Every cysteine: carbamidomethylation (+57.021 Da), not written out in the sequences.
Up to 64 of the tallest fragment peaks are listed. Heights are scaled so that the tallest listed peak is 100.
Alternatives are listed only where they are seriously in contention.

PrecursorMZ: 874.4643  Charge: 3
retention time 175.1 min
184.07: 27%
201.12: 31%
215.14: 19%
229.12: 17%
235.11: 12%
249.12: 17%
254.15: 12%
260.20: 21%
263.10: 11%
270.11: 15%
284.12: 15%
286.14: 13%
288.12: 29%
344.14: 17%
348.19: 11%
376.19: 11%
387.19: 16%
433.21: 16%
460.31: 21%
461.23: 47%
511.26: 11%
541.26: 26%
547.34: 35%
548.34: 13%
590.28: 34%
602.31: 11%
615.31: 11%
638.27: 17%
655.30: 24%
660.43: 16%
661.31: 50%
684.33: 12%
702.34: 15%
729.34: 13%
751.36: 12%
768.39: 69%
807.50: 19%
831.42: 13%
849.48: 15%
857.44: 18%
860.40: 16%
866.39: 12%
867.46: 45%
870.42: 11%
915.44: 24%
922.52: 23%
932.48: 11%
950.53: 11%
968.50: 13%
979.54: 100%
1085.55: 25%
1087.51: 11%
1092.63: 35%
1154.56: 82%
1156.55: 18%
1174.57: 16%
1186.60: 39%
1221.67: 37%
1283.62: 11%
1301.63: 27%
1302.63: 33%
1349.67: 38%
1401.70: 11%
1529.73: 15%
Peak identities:
979.54,y9
1154.56,b12
768.39,b8
867.46,b9
1221.67,y11
547.34,y5
1092.63,y10
1302.63,b13 M+1
201.12,int VT
288.12,int TAD
1301.63,b13
541.26,b6
655.30,b7
922.52,y8
260.20,y2
460.31,y4
807.50,y7
229.12,int VE
638.27,b7-NH3
387.19,int ESGI
660.43,y6
433.21,int ADFV
270.11,int TAD-H2O
284.12,b3
1529.73,b15
968.50,b10
286.14,int LGD
235.11,int DF-CO
751.36,b8-NH3
348.19,int FIS
1283.62,b13-H2O
376.19,int FVE
263.10,int DF
Peptide candidates:
* PGESGINIVTADFVELGDFISTVIK - confident
PTMs: none
Formula: C119H189N27O39
Theoretical neutral mass: 2620.3636 Da
Precursor mass error: +2.8 ppm
Matched intensity: 59%
Bond coverage: 17 of 24
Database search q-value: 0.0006
Taxon: Mus musculus
Measured neutral mass: 2620.371 Da

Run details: The sample was prepared from Mus musculus. Sample details: genotype: wild type. Proteins were digested with trypsin. Instrument: Q Exactive Plus, HCD.